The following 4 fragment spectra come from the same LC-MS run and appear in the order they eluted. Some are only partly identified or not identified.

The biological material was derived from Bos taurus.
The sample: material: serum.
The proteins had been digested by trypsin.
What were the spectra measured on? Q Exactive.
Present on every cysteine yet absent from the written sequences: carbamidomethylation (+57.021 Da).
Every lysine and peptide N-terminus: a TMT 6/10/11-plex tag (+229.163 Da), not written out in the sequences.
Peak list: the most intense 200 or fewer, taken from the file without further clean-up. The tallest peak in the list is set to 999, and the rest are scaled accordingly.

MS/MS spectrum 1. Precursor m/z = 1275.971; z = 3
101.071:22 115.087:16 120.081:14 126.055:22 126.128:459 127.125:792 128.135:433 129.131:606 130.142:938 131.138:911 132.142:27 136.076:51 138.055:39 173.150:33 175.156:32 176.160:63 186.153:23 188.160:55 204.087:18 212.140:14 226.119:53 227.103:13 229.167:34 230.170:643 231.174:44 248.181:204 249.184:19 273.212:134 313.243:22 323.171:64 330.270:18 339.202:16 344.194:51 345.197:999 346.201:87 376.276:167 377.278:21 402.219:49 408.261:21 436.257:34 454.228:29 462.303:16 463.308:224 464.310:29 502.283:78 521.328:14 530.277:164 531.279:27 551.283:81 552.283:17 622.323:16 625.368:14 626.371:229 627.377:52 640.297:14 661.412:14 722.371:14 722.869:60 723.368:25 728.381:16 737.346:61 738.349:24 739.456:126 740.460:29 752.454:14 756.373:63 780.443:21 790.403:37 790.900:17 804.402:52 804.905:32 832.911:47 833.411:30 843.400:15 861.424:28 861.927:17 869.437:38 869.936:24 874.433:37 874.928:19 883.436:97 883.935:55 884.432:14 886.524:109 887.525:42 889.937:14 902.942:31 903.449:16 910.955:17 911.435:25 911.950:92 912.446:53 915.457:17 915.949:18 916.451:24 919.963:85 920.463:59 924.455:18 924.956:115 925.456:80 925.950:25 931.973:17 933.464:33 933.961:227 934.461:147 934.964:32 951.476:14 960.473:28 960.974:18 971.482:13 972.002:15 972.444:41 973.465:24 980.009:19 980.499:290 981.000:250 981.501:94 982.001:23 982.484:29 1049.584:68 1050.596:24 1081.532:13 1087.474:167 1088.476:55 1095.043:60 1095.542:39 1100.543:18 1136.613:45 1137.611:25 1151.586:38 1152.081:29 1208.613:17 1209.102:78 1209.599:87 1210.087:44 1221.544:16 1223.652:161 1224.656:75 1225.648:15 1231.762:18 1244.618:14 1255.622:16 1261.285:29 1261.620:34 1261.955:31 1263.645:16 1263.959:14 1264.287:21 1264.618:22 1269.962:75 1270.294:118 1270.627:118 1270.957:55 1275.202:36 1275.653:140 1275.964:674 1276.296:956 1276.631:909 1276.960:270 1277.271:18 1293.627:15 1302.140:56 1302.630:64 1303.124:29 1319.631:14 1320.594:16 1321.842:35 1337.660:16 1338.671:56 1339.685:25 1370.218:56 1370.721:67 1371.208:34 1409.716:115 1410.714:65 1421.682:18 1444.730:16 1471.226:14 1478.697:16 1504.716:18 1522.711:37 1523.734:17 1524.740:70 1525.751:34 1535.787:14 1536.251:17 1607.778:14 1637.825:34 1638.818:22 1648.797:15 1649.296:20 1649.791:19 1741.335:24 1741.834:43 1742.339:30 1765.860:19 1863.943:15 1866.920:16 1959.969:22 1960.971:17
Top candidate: N(+0.98)GQPESEDKYGTTPPQLDADSSYFLYSK (high, 99%)
Molecular formula: C162[13C]12H260N35[15N]3O58
Order not shown by the fragments: P4-E5, P15-Q16
Ions assigned: [(376.276, "y1"), (463.308, "y2"), (626.371, "y3"), (739.456, "y4"), (886.524, "y5"), (1049.584, "y6"), (1136.613, "y7"), (1223.652, "y8"), (1338.671, "y9"), (1409.716, "y10"), (1524.740, "y11"), (1637.825, "y12"), (931.973, "y14++"), (980.499, "y15++"), (1370.218, "y20++"), (345.197, "b1"), (402.219, "b2"), (530.277, "b3"), (756.373, "b5"), (843.400, "b6"), (972.444, "b7"), (1087.474, "b8"), (1444.730, "b9"), (722.869, "b9++"), (804.402, "b10++"), (832.911, "b11++"), (1765.860, "b12"), (883.436, "b12++"), (1866.920, "b13"), (933.961, "b13++"), (982.484, "b14++"), (1095.043, "b16++"), (1151.586, "b17++"), (1209.102, "b18++"), (1244.618, "b19++"), (1302.140, "b20++"), (874.433, "b12-H2O++"), (924.956, "b13-H2O++"), (1293.627, "b20-NH3++"), (502.283, "a3"), (728.381, "a5"), (1269.962, "precursor-H2O+++"), (1275.964, "precursor+++"), (226.119, "QP internal"), (227.103, "PE internal"), (323.171, "PPQ internal"), (339.202, "PQL internal"), (436.257, "PPQL internal"), (454.228, "PQLD internal"), (521.328, "KY internal"), (551.283, "PPQLD internal"), (622.323, "PPQLDA internal"), (640.297, "PQLDAD internal"), (915.457, "PESEDK internal"), (101.071, "immonium Q"), (120.081, "immonium F"), (136.076, "immonium Y"), (230.170, "cleaved tag"), (126.128, "reporter"), (127.125, "reporter"), (128.135, "reporter"), (129.131, "reporter"), (130.142, "reporter"), (131.138, "reporter"), (132.142, "reporter M+1"), (231.174, "cleaved tag M+1"), (346.201, "b1 M+1"), (377.278, "y1 M+1"), (464.310, "y2 M+1"), (531.279, "b3 M+1"), (552.283, "PPQLD internal M+1"), (627.377, "y3 M+1"), (723.368, "b9++ M+1"), (740.460, "y4 M+1"), (804.905, "b10++ M+1"), (833.411, "b11++ M+1"), (874.928, "b12-H2O++ M+1"), (883.935, "b12++ M+1"), (884.432, "b12++ M+2"), (887.525, "y5 M+1"), (925.456, "b13-H2O++ M+1"), (925.950, "b13-H2O++ M+2"), (934.461, "b13++ M+1"), (934.964, "b13++ M+2"), (981.000, "y15++ M+1"), (981.501, "y15++ M+2"), (982.001, "y15++ M+3"), (1050.596, "y6 M+1"), (1088.476, "b8 M+1"), (1095.542, "b16++ M+1"), (1137.611, "y7 M+1"), (1152.081, "b17++ M+1"), (1209.599, "b18++ M+1"), (1224.656, "y8 M+1"), (1270.294, "precursor-H2O+++ M+1"), (1270.627, "precursor-H2O+++ M+2"), (1270.957, "precursor-H2O+++ M+3"), (1276.296, "precursor+++ M+1"), (1276.631, "precursor+++ M+2"), (1276.960, "precursor+++ M+3"), (1302.630, "b20++ M+1"), (1303.124, "b20++ M+2"), (1339.685, "y9 M+1"), (1370.721, "y20++ M+1"), (1410.714, "y10 M+1"), (1525.751, "y11 M+1"), (1638.818, "y12 M+1")]

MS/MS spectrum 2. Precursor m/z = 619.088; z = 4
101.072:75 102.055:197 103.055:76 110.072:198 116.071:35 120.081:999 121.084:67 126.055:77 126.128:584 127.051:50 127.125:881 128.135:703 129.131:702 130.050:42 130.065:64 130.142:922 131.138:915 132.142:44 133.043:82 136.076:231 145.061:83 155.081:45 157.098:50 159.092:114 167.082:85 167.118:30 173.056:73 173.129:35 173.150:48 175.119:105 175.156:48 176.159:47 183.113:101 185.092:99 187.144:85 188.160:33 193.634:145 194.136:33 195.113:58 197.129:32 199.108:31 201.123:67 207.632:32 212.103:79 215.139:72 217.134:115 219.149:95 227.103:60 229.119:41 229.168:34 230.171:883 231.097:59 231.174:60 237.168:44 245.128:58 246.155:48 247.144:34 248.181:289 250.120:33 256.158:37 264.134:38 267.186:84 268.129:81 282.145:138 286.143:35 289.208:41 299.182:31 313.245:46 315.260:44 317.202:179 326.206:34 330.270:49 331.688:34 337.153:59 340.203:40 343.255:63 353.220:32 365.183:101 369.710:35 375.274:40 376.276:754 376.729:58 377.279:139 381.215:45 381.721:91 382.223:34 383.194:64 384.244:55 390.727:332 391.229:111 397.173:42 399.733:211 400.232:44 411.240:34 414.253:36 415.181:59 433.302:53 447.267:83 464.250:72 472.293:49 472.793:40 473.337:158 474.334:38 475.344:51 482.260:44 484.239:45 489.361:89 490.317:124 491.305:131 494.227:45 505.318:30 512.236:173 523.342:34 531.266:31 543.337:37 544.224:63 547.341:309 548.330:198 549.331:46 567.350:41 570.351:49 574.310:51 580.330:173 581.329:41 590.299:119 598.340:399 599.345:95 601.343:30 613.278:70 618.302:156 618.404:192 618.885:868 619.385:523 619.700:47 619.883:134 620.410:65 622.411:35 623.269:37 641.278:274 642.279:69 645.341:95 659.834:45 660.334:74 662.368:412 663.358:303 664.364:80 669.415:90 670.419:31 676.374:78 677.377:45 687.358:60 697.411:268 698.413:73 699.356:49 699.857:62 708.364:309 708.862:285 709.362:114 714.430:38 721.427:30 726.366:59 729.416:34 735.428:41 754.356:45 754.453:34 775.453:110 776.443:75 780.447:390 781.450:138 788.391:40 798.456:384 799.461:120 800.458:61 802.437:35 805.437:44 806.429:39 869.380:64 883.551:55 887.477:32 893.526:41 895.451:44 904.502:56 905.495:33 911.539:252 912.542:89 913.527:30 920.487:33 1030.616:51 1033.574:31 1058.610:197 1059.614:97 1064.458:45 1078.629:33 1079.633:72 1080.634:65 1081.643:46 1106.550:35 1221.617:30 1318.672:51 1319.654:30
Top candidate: SPPSVTLFPPSTEELN(+0.98)GNK (low, 55%); else SPPSVTLFPPSTEELNGN(+0.98)K (low, 45%)
These differ only in where the modification sits.
Ions assigned (top candidate): [(376.276, "y1"), (490.317, "y2"), (547.341, "y3"), (662.368, "y4"), (331.688, "y4++"), (775.453, "y5"), (904.502, "y6"), (1221.617, "y9"), (1318.672, "y10"), (659.834, "y10++"), (708.364, "y11++"), (317.202, "b1"), (414.253, "b2"), (598.340, "b4"), (697.411, "b5"), (798.456, "b6"), (911.539, "b7"), (1058.610, "b8"), (645.341, "y4-NH3"), (699.356, "y11-H2O++"), (699.857, "y11-NH3++"), (580.330, "b4-H2O"), (780.447, "b6-H2O"), (893.526, "b7-H2O"), (289.208, "a1"), (669.415, "a5"), (883.551, "a7"), (1030.616, "a8"), (145.061, "N(+0.98)G-CO internal"), (157.098, "PS-CO internal"), (167.082, "PS-H2O internal"), (167.118, "PP-CO internal"), (173.056, "N(+0.98)G internal"), (173.129, "VT-CO internal"), (183.113, "VT-H2O internal"), (185.092, "PS internal"), (187.144, "TL-CO internal"), (195.113, "PP internal"), (197.129, "TL-H2O internal"), (201.123, "VT internal"), (215.139, "TL internal"), (217.134, "FP-CO internal"), (229.119, "LN(+0.98) internal"), (231.097, "TE internal"), (245.128, "FP internal"), (264.134, "PPS-H2O internal"), (282.145, "PPS internal"), (381.215, "PPSV internal"), (383.194, "PPST internal"), (415.181, "PSTE internal"), (482.260, "PPSVT internal"), (512.236, "PPSTE internal"), (544.224, "PSTEE internal"), (641.278, "PPSTEE internal"), (102.055, "immonium E"), (120.081, "immonium F"), (230.171, "cleaved tag"), (126.128, "reporter"), (127.125, "reporter"), (128.135, "reporter"), (129.131, "reporter"), (130.142, "reporter"), (131.138, "reporter"), (121.084, "immonium F M+1"), (132.142, "reporter M+1"), (231.174, "cleaved tag M+1"), (377.279, "y1 M+1"), (581.329, "b4-H2O M+1"), (599.345, "b4 M+1"), (642.279, "PPSTEE internal M+1"), (670.419, "a5 M+1"), (698.413, "b5 M+1"), (708.862, "y11++ M+1"), (709.362, "y11++ M+2"), (781.450, "b6-H2O M+1"), (799.461, "b6 M+1"), (800.458, "b6 M+2"), (912.542, "b7 M+1"), (1059.614, "b8 M+1")]

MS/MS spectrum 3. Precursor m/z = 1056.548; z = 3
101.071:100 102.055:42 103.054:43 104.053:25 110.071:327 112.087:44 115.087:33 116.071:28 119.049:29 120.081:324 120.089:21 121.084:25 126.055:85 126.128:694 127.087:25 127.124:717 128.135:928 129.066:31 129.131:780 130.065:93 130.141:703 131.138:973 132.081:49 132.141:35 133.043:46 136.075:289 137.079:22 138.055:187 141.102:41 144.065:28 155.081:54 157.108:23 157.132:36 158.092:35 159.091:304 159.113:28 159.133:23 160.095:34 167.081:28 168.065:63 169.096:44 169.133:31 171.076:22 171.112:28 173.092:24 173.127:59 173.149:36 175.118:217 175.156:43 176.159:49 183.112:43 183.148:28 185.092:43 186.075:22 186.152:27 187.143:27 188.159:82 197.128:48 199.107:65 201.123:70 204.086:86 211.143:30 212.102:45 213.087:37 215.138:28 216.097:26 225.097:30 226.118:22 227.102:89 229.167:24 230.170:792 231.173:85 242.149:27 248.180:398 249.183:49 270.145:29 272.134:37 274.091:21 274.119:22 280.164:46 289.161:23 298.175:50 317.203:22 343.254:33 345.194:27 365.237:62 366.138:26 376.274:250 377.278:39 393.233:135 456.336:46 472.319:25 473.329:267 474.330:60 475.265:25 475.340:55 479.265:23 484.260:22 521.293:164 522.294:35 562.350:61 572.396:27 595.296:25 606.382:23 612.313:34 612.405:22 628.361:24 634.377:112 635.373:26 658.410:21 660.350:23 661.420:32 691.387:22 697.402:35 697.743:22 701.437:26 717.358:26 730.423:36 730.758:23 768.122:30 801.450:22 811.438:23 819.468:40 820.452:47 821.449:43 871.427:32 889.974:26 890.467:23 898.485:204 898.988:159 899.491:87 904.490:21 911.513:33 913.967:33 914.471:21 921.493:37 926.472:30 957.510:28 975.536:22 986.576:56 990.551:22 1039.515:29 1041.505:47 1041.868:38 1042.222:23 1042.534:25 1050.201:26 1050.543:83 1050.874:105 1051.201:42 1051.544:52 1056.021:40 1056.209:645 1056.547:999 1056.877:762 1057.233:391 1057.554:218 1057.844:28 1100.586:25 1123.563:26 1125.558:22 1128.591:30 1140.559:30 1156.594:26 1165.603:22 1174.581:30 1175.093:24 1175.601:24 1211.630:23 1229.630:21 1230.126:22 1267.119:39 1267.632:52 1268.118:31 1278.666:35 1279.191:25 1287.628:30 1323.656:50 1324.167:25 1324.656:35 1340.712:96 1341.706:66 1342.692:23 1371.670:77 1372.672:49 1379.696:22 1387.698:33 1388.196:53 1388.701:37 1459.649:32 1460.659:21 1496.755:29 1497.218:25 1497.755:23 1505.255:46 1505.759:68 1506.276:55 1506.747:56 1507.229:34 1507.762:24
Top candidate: YQIWTSFTDWLRPGFQTVVHSVNR picked at isotope +1 (medium, 75%); else anything else (very low, 25%)
Ions assigned: [(175.118, "y1"), (289.161, "y2"), (475.265, "y4"), (612.313, "y5"), (911.513, "y8"), (1340.712, "y12"), (898.485, "y15++"), (1123.563, "y19++"), (1267.119, "y21++"), (1387.698, "y23++"), (393.233, "b1"), (521.293, "b2"), (634.377, "b3"), (820.452, "b4"), (921.493, "b5"), (1371.670, "b9"), (913.967, "b12++"), (1128.591, "b16++"), (1496.755, "b23++"), (157.108, "y1-H2O"), (158.092, "y1-NH3"), (272.134, "y2-NH3"), (595.296, "y5-NH3"), (1323.656, "y12-NH3"), (889.974, "y15-NH3++"), (1165.603, "y20-NH3++"), (904.490, "b5-NH3"), (365.237, "a1"), (606.382, "a3"), (1050.201, "precursor-H2O+++"), (1050.543, "precursor-NH3+++"), (1056.209, "precursor+++"), (101.071, "immonium Q"), (110.071, "immonium H"), (112.087, "immonium R-NH3"), (120.081, "immonium F"), (136.075, "immonium Y"), (159.091, "immonium W"), (230.170, "cleaved tag"), (126.128, "reporter"), (127.124, "reporter"), (128.135, "reporter"), (129.131, "reporter"), (130.141, "reporter"), (131.138, "reporter"), (121.084, "immonium F M+1"), (132.141, "reporter M+1"), (137.079, "immonium Y M+1"), (160.095, "immonium W M+1"), (231.173, "cleaved tag M+1"), (522.294, "b2 M+1"), (821.449, "b4 M+1"), (890.467, "y15-NH3++ M+1"), (898.988, "y15++ M+1"), (899.491, "y15++ M+2"), (914.471, "b12++ M+1"), (1050.874, "precursor-NH3+++ M+1"), (1051.201, "precursor-NH3+++ M+2"), (1051.544, "precursor-NH3+++ M+3"), (1056.547, "precursor+++ M+1"), (1056.877, "precursor+++ M+2"), (1267.632, "y21++ M+1"), (1324.656, "y12-NH3 M+1"), (1341.706, "y12 M+1"), (1372.672, "b9 M+1"), (1388.196, "y23++ M+1"), (1388.701, "y23++ M+2")]

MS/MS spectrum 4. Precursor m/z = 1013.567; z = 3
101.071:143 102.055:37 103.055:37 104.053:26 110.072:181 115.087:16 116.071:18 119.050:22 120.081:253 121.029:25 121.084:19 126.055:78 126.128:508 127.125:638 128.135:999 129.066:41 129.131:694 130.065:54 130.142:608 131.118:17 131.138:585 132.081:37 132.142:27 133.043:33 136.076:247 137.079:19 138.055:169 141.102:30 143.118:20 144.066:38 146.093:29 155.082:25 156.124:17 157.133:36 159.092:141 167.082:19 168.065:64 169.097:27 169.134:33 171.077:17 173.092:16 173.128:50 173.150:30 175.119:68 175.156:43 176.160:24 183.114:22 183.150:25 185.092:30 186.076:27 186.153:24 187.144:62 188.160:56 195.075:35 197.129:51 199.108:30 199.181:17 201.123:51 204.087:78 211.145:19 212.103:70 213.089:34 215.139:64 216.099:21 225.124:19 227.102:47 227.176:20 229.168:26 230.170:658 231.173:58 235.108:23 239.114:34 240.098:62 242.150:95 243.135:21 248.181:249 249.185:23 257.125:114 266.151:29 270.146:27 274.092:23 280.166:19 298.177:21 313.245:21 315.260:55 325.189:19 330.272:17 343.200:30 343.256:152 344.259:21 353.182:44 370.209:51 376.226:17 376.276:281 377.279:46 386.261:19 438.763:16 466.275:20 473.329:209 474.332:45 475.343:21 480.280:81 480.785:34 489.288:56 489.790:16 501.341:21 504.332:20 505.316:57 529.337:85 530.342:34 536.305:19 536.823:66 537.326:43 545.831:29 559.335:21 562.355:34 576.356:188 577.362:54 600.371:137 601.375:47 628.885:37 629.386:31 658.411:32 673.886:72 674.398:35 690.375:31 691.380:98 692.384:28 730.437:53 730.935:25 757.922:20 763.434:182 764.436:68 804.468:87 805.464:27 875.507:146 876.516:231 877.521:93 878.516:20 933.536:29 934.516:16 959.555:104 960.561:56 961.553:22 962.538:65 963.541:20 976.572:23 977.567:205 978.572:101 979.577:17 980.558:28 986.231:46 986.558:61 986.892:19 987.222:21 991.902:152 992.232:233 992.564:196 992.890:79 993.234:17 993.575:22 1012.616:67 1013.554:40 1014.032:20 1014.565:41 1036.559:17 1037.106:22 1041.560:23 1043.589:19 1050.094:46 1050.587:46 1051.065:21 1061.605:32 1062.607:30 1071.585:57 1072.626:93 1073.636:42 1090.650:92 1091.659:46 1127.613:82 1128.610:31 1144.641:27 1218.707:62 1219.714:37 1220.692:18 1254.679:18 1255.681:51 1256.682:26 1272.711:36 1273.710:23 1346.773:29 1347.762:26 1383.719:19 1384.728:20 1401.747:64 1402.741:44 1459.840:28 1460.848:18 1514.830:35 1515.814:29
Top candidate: LWAYLTIQQLLEQM(+15.99)VSALDAEK picked at isotope +1 (high, 98%)
Molecular formula: C133[13C]8H227N29[15N]2O40S
Order not shown by the fragments: L11-M14
Ions assigned: [(376.276, "y1"), (505.316, "y2"), (576.356, "y3"), (691.380, "y4"), (804.468, "y5"), (875.507, "y6"), (962.538, "y7"), (1061.605, "y8"), (343.256, "b1"), (529.337, "b2"), (600.371, "b3"), (763.434, "b4"), (876.516, "b5"), (977.567, "b6"), (1090.650, "b7"), (1218.707, "b8"), (1346.773, "b9"), (1459.840, "b10"), (559.335, "y3-NH3"), (280.166, "y3-NH3++"), (1043.589, "y8-H2O"), (1144.641, "y9-CH4SO"), (1401.747, "y11-CH4SO"), (1514.830, "y12-CH4SO"), (959.555, "b6-H2O"), (315.260, "a1"), (501.341, "a2"), (991.902, "precursor-CH4SO+++"), (325.189, "TIQ-H2O internal"), (343.200, "TIQ internal"), (370.209, "IQQ internal"), (101.071, "immonium Q"), (102.055, "immonium E"), (104.053, "immonium M"), (136.076, "immonium Y"), (159.092, "immonium W"), (230.170, "cleaved tag"), (126.128, "reporter"), (127.125, "reporter"), (128.135, "reporter"), (129.131, "reporter"), (130.142, "reporter"), (131.138, "reporter"), (132.142, "reporter M+1"), (137.079, "immonium Y M+1"), (231.173, "cleaved tag M+1"), (344.259, "b1 M+1"), (377.279, "y1 M+1"), (530.342, "b2 M+1"), (577.362, "y3 M+1"), (601.375, "b3 M+1"), (692.384, "y4 M+1"), (764.436, "b4 M+1"), (877.521, "b5 M+1"), (960.561, "b6-H2O M+1"), (963.541, "y7 M+1"), (978.572, "b6 M+1"), (979.577, "b6 M+2"), (992.232, "precursor-CH4SO+++ M+1"), (992.564, "precursor-CH4SO+++ M+2"), (992.890, "precursor-CH4SO+++ M+3"), (1062.607, "y8 M+1"), (1091.659, "b7 M+1"), (1219.714, "b8 M+1"), (1402.741, "y11-CH4SO M+1"), (1460.848, "b10 M+1")]